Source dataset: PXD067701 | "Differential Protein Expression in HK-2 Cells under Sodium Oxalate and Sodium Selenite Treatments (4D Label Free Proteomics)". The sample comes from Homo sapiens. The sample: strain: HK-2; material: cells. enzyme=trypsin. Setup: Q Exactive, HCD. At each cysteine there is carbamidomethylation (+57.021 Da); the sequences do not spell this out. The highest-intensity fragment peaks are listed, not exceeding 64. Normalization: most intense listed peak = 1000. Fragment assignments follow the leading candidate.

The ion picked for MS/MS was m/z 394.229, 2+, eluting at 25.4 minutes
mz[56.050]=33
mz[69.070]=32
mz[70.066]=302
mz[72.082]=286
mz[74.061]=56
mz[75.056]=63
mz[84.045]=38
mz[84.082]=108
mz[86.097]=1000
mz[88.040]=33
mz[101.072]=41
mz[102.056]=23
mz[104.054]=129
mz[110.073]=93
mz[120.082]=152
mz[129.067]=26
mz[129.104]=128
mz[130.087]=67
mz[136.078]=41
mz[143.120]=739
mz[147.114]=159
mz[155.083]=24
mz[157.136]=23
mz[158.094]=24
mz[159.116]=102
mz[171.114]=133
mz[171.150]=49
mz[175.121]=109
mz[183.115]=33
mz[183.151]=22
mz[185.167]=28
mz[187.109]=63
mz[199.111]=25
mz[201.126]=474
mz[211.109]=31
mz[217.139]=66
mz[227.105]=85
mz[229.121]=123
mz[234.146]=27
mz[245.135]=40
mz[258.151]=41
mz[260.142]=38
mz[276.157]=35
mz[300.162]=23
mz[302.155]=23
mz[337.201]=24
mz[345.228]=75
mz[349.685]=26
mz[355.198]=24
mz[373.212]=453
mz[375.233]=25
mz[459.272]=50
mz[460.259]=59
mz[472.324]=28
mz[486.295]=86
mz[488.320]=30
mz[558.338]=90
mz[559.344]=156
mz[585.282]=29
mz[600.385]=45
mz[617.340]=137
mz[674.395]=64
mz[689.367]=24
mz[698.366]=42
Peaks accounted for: 147.114 = y1 +K, 276.157 = y2 +E, 373.212 = y3 +P, 486.295 = y4 +L, 617.340 = y5 +M, 171.114 = b2 +GI, 302.155 = b3 +M, 129.104 = y1-H2O, 130.087 = y1-NH3, 258.151 = y2-H2O, 355.198 = y3-H2O, 143.120 = a2, 199.111 = internal PE-CO, 217.139 = internal IM-CO, 227.105 = internal PE, 245.135 = internal IM, 70.066 = P immonium, 84.045 = E-H2O immonium, 84.082 = K-NH3 immonium, 86.097 = L/I immonium, 102.056 = E immonium, 104.054 = M immonium
Proposed sequence: GIMLPEK
Probability: 0.98
Other possibilities: none
Modified residues: none
Elemental formula: C35H62N8O10S
Explained intensity: 58%
Cleavages seen: 5 of 6
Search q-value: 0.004
Measured neutral mass: 786.443 Da